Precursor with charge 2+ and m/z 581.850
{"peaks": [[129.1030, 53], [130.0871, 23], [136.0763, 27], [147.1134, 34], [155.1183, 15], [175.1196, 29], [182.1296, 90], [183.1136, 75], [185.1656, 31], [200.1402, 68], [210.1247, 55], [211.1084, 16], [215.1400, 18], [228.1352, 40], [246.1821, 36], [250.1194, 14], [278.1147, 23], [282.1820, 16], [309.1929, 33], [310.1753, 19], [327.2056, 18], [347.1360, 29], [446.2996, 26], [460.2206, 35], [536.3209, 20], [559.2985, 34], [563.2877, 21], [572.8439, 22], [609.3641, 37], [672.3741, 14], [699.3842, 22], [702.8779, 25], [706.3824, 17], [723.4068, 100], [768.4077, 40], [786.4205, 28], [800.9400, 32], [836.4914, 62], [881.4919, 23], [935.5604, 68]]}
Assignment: QVVINYSIVK (strong, 90%)
Modifications: none
Intensity explained: 62%
Backbone bonds with an ion: 7 of 9
From protein: Ena/VASP-like protein (EVL, Q9UI08)
Measured neutral mass: 1161.685 Da
Order not shown by the fragments: Q1-V2, S7-I8
Matched peaks:
129.1030: y1-H2O+
130.0871: y1-NH3+
136.0763: imm Y
147.1134: y1+
200.1402: a2+
210.1247: b2-H2O+
211.1084: b2-NH3+
228.1352: b2+
246.1821: y2+
250.1194: internal NY-CO
278.1147: internal NY
309.1929: b3-H2O+
310.1753: b3-NH3+
327.2056: b3+
446.2996: y4+
536.3209: b5-H2O+
572.8439: p-H2O++
609.3641: y5+
699.3842: b6-H2O+
706.3824: y6-NH3+
723.4068: y6+
786.4205: b7-H2O+
836.4914: y7+
935.5604: y8+

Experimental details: The sample was taken from Homo sapiens. Fragment ions were generated by HCD.